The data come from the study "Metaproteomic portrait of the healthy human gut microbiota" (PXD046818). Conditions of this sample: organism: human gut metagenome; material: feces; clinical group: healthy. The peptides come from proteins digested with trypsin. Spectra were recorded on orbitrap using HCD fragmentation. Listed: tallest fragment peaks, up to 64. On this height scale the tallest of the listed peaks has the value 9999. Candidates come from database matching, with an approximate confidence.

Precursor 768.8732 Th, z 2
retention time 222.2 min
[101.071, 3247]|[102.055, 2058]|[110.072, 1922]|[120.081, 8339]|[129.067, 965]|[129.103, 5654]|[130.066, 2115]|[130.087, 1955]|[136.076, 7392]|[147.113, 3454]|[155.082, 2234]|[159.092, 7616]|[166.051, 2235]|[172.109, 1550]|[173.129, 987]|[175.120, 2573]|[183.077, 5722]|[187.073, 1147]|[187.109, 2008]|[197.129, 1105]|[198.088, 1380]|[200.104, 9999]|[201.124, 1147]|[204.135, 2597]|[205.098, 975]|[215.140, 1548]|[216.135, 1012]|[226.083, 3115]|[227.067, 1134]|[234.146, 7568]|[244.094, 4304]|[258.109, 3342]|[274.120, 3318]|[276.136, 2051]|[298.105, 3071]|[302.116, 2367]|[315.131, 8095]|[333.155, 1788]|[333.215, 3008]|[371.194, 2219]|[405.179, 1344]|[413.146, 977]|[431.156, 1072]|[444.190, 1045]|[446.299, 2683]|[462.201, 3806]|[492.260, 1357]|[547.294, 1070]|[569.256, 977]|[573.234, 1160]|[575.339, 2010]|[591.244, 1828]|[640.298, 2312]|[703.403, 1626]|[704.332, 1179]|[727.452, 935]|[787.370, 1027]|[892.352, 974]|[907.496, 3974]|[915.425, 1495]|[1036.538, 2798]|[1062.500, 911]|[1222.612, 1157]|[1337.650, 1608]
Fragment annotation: 101.071 (Q immonium) | 102.055 (E immonium) | 120.081 (F immonium) | 129.103 (y1-18) | 130.087 (y1-17) | 147.113 (y1) | 159.092 (W immonium) | 172.109 (a2) | 183.077 (b2-17) | 187.073 (internal EG) | 187.109 (internal VS) | 200.104 (b2) | 205.098 (internal GF) | 216.135 (y2-18) | 234.146 (y2) | 244.094 (internal QD) | 258.109 (internal QE) | 274.120 (internal DW-28) | 276.136 (internal FQ) | 298.105 (b3-17) | 302.116 (internal DW) | 315.131 (b3) | 333.155 (internal GFQ) | 333.215 (y3) | 371.194 (internal QEL) | 405.179 (internal FQE) | 413.146 (internal DWE-18) | 431.156 (internal DWE) | 446.299 (y4) | 462.201 (internal EGFQ) | 575.339 (y5) | 703.403 (y6) | 907.496 (y8) | 1036.538 (y9) | 1222.612 (y10) | 1337.650 (y11)
What it could be:
#1 AQDWEGFQELVSK, very high
Intensity explained: 71%
Termini: one end was not made by the enzyme